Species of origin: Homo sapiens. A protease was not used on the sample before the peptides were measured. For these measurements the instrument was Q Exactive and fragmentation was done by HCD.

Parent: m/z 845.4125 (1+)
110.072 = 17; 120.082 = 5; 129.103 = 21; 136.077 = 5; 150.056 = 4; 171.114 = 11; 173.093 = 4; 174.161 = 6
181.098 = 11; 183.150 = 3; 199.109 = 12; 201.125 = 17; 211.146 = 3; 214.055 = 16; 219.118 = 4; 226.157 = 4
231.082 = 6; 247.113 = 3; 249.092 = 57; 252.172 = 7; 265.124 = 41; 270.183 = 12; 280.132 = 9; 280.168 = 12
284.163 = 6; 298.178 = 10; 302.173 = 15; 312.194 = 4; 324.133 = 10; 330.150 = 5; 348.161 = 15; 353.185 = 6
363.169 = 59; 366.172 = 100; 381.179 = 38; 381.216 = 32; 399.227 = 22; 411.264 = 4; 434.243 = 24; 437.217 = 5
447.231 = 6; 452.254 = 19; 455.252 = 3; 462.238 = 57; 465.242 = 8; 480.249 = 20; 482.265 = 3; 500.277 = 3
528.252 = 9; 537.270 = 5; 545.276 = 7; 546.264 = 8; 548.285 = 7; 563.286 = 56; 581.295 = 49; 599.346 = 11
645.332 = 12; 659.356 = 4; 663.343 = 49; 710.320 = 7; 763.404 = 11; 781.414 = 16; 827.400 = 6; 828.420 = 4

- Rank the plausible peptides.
  (-17.03)-QAPTVTM(+15.99)V
Posterior probability: 99%

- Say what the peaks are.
  PT-CO internal	171.11
PT-H2O internal	181.10
PT internal	199.11
y2-CH4SO	201.13
TM(+15.99)-H2O internal	231.08
y2-H2O	247.11
TM(+15.99) internal	249.09
y2	265.12
b3	280.13
PTV-H2O internal	280.17
PTV internal	298.18
y3-CH4SO	302.17
y3-H2O	348.16
a4	353.19
b4-H2O	363.17
y3	366.17
b4	381.18
PTVT internal	399.23
y4-H2O	447.23
a5	452.25
b5-H2O	462.24
y4	465.24
b5	480.25
PTVTM(+15.99) internal	546.26
b6-H2O	563.29
b6	581.30
y6-CH4SO	599.35
y6-H2O	645.33
y6	663.34
b7-H2O	710.32
parent-CH4SO	781.41
parent-H2O	827.40

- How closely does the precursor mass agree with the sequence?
  Theory gives m/z 845.4073; the error is then +6.1 ppm.